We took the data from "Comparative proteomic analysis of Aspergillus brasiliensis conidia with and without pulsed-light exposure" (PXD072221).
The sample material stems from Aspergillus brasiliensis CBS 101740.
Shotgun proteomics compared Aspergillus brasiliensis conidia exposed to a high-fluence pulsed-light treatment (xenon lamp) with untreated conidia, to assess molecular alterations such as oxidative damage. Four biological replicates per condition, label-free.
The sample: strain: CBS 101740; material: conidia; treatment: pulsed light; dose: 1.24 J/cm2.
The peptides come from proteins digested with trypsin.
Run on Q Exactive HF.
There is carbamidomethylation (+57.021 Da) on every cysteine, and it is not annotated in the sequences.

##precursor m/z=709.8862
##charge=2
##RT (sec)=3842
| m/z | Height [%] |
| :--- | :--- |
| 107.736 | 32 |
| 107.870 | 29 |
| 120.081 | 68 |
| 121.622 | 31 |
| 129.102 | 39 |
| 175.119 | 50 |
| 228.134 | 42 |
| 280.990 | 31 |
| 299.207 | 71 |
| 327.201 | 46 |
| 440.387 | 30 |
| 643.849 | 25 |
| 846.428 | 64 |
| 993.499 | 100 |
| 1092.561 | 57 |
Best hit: LGGVVFGSDLVAER
Est. probability: 90%
Modified residues: none
Chemical formula: C63H103N17O20
Intensity explained: 70%
Bonds covered: 5 of 13
Protein match: Non-repetitive nucleoporin (ASPBRDRAFT_29283, A0A1L9UL06)
Observed mass: 1417.758 Da
Assigned peaks: 175.119 = y1 +R, 846.428 = y8, 993.499 = y9 +F, 1092.561 = y10 +V, 228.134 = b3 +LGG, 327.201 = b4 +V, 299.207 = a4, 120.081 = immonium F